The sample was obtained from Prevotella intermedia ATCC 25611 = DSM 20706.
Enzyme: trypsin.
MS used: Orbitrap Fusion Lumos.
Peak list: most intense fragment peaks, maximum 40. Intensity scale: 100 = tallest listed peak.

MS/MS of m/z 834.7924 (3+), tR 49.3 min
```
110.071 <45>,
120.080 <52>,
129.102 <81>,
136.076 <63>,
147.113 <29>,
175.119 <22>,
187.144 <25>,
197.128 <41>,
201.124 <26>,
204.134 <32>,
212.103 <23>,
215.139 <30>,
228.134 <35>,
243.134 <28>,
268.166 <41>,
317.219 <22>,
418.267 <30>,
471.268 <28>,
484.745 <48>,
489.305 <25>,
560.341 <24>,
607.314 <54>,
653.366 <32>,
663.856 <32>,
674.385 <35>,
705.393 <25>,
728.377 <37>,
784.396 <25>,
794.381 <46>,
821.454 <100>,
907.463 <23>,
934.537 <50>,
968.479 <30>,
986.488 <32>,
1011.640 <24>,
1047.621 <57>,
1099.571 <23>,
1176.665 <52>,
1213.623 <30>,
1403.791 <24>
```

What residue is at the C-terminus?
Lysine [K].

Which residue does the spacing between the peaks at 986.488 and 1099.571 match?
The gap amounts to 113.083; the matching residue is leucine or isoleucine (L/I) at residue mass 113.084.

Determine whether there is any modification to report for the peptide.
Modifications to report: none.

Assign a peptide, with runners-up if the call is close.
RKADSPETTINLELLFNAATLGK (prob. 99%)

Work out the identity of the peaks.
147.113 is y1, 204.134 is y2, 317.219 is y3, 418.267 is y4, 489.305 is y5, 560.341 is y6, 674.385 is y7, 821.454 is y8, 934.537 is y9, 1047.621 is y10, 1176.665 is y11, 1403.791 is y13, 471.268 is b4, 784.396 is b7, 986.488 is b9, 1099.571 is b10, 1213.623 is b11, 607.314 is b11(2+), 663.856 is b12(2+), 728.377 is b13(2+), 129.102 is y1-H2O, 201.124 is y4-NH3(2+), 968.479 is b9-H2O, 484.745 is b9-H2O(2+), 187.144 is internal TI-CO, 197.128 is internal TI-H2O, 215.139 is internal TI, 228.134 is internal IN, 243.134 is internal LE, 120.080 is imm. F